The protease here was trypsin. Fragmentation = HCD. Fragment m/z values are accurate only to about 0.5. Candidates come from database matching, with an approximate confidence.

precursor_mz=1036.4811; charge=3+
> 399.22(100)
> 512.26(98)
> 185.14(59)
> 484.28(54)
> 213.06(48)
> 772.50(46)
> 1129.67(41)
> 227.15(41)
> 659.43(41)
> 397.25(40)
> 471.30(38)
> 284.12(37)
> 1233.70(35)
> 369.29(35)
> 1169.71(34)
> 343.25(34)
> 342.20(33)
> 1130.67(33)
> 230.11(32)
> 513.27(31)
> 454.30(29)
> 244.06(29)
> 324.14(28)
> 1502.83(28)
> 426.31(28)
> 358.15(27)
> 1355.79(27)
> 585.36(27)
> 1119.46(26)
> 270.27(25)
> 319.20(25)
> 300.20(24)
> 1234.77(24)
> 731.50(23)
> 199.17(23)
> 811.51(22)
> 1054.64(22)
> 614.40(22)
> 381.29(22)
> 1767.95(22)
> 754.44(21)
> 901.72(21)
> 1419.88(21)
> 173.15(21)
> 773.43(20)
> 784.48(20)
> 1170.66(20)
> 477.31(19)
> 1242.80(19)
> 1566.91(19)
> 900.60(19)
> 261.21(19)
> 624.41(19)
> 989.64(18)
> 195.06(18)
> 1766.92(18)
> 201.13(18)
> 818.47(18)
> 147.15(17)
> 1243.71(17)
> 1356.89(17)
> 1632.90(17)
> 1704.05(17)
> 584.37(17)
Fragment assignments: 147.15 y1+ +K | 319.20 y3+ +TA | 477.31 y5+ +SA | 624.41 y6+ +M[Oxidation] | 818.47 y7+ +H[Carbamidomethyl] | 989.64 y9+ +NG | 1233.70 y11+ +DE | 1419.88 y13+ +SV | 1566.91 y14+ +F | 1766.92 y16+ +AE | 213.06 b2+ +DP | 342.20 b3+ +E | 399.22 b4+ +G | 512.26 b5+ +L | 659.43 b6+ +F | 772.50 b7+ +L | 900.60 b8+ +Q | 1129.67 b10+ +DN | 201.13 y2-NH3+ | 195.06 b2-H2O+ | 324.14 b3-H2O+ | 381.29 b4-H2O+ | 754.44 b7-H2O+ | 185.14 a2+ | 1242.80 b22++ or b11+ | 513.27 b5+ 13C | 773.43 b7+ 13C | 1130.67 b10+ 13C | 1234.77 y11+ 13C | 1767.95 y16+ 13C
Proposed peptides:
1. DPEGLFLQDNIVAEFSVDENGH[Carbamidomethyl]M[Oxidation]SATAK (confidence 65%)
2. DPEGLFLQDNIVAEFSVDE[Carbamidomethyl]NGHM[Oxidation]SATAK (confidence 5%)
These differ only in where the modification sits.
Neutral mass: 3106.421 Da